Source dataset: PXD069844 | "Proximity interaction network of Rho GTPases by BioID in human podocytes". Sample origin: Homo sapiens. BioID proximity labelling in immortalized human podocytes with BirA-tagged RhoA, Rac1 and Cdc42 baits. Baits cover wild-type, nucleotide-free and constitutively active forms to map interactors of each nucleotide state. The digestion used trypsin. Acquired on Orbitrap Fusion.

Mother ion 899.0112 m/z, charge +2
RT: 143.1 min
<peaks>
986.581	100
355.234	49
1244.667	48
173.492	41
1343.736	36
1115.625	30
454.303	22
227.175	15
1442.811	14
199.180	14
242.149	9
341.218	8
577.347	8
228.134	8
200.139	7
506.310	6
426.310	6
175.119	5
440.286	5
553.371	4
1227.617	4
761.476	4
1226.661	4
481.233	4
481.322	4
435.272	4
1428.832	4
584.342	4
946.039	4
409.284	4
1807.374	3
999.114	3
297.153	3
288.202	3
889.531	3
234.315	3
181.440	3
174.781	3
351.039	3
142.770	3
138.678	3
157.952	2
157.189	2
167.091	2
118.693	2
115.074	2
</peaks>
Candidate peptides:
#1 LLQVVEEPQALAAFLR (90%)
Modifications: none
Precursor mass error: -6.5 ppm
Share of listed intensity explained: 80%
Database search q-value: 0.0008
From protein: Glutamate-rich WD repeat-containing protein 1 (GRWD1, Q9BQ67)
Protein positions: 183-198
Organism: Homo sapiens
Stretches of unproven order: A10-L11
Annotated peaks:
175.119 → y1
288.202 → y2
435.272 → y3
506.310 → y4
577.347 → y5
761.476 → y7
889.531 → y8
986.581 → y9
1115.625 → y10
1244.667 → y11
1343.736 → y12
1442.811 → y13
227.175 → b2
355.234 → b3
454.303 → b4
553.371 → b5
1226.661 → y11-H2O
199.180 → a2
426.310 → a4
200.139 → internal-QV-CO
228.134 → internal-QV
242.149 → internal-LQ
341.218 → internal-LQV
440.286 → internal-LQVV